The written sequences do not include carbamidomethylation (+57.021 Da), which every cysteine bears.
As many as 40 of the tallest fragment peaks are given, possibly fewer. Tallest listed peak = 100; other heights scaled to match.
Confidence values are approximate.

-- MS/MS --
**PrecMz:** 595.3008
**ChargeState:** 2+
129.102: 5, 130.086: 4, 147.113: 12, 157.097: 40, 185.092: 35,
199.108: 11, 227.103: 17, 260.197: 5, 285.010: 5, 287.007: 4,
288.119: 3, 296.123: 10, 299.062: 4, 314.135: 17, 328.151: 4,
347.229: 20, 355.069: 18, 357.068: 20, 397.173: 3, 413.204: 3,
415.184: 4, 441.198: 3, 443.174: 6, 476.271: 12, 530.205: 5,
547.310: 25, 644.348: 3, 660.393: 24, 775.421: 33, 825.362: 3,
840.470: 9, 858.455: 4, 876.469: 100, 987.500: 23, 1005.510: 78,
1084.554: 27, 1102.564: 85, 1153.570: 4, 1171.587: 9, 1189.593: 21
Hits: {"SPETDLAESLK": "99%"}
Molecular formula: C50H84N12O21; Theoretical neutral mass: 1188.5874 Da; Precursor mass error: -0.3 ppm; Backbone bonds with an ion: 10 of 10; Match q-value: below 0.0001; Protein match: COP9 signalosome complex subunit 4 (LOC113507650, A0A7E5WZN1); Residues: 39-49; Organism: Trichoplusia ni; Measured neutral mass: 1188.587 Da; Residues whose order the peaks leave open: none
Identified fragments: [(876.469, "y8"), (1102.564, "y10"), (1005.510, "y9"), (157.097, "a2"), (185.092, "b2"), (775.421, "y7"), (1084.554, "y10-H2O"), (547.310, "y5"), (660.393, "y6"), (987.500, "y9-H2O"), (1189.593, "parent"), (347.229, "y3"), (227.103, "internal PE"), (314.135, "b3"), (147.113, "y1"), (476.271, "y4"), (199.108, "internal PE-CO"), (296.123, "b3-H2O"), (443.174, "internal PETD"), (129.102, "y1-H2O"), (260.197, "y2"), (530.205, "b5"), (130.086, "y1-NH3"), (415.184, "b4"), (858.455, "y8-H2O"), (328.151, "internal PET"), (825.362, "b8-H2O"), (397.173, "b4-H2O"), (288.119, "internal AES")]

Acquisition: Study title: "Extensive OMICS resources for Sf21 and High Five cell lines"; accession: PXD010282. Organisms in this study: Spodoptera frugiperda and Trichoplusia ni. Conditions of this sample: strain: High Five; material: cells; extract: tryptic peptides, high pH reversed-phase prefractionated; method: MaxQuant Andromeda peak list, HCD FTMS. Peptides were produced with trypsin as the protease. Processing: isotope clusters collapsed and converted to charge 1; other peaks left as measured.